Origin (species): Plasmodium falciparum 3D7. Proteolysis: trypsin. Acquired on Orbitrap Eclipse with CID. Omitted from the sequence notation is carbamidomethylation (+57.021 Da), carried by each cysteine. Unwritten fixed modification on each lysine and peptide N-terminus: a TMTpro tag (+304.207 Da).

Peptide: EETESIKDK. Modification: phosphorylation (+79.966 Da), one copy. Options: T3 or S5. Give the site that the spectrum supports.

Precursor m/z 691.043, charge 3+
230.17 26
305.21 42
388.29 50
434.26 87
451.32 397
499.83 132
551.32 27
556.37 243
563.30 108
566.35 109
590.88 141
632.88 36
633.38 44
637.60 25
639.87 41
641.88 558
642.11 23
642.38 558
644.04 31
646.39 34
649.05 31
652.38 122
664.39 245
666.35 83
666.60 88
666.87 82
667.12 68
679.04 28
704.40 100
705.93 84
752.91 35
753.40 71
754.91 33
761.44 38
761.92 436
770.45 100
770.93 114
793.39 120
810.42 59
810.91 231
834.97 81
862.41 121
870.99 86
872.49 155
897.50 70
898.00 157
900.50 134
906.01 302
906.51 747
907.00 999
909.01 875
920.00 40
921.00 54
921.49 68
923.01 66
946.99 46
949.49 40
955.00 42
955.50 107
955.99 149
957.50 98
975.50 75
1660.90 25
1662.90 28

Checked against y5++ at 639.87 and b4+ at 793.39: S5 fits, no fit for T3. The modification is on S5: EETES[+79.9663]IKDK.

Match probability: 99%
Peak annotations:
m/z 451.32: y1+
m/z 566.35: y2+
m/z 499.83: y3++
m/z 556.37: y4++
m/z 639.87: y5++
m/z 754.91: y7++
m/z 434.26: b1+
m/z 563.30: b2+
m/z 793.39: b4+
m/z 753.40: b7++
m/z 810.91: b8++
m/z 590.88: y5-H3PO4++
m/z 705.93: y7-H3PO4++
m/z 770.45: y8-H3PO4++
m/z 862.41: b5-H3PO4+
m/z 975.50: b6-H3PO4+
m/z 761.92: b8-H3PO4++
m/z 305.21: whole tag